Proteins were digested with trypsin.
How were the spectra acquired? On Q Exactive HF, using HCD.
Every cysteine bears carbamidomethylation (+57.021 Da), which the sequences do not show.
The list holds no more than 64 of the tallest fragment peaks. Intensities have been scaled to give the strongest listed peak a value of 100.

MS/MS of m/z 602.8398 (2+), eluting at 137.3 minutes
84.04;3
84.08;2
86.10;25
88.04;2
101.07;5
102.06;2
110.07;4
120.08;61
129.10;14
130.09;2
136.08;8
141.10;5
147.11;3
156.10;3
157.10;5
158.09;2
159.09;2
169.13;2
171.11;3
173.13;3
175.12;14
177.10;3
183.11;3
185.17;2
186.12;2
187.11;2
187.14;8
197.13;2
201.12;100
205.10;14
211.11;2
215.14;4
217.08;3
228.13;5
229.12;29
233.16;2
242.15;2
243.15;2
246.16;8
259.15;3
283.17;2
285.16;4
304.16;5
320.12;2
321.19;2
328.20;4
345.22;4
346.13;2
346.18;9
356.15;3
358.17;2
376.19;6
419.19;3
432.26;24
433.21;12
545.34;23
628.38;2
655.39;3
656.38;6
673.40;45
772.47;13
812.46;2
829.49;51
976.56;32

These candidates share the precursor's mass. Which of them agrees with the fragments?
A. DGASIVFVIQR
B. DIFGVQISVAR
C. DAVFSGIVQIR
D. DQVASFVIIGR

DIFGVQISVAR, choice B.

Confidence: 0.99
Fragment assignments: 175.12 = y1 | 246.16 = y2 | 345.22 = y3 | 432.26 = y4 | 545.34 = y5 | 673.40 = y6 | 772.47 = y7 | 829.49 = y8 | 976.56 = y9 | 229.12 = b2 | 376.19 = b3 | 433.21 = b4 | 158.09 = y1-NH3 | 328.20 = y3-NH3 | 655.39 = y6-H2O | 656.38 = y6-NH3 | 812.46 = y8-NH3 | 211.11 = b2-H2O | 358.17 = b3-H2O | 88.04 = a1 | 201.12 = a2 | 129.10 = internal-GV-CO | 157.10 = internal-GV | 171.11 = internal-VA | 177.10 = internal-FG-CO | 187.11 = internal-SV | 205.10 = internal-FG | 228.13 = internal-VQ | 242.15 = internal-QI | 285.16 = internal-GVQ | 304.16 = internal-FGV | 84.04 = imm Q-NH3 | 86.10 = imm L/I | 101.07 = imm Q | 120.08 = imm F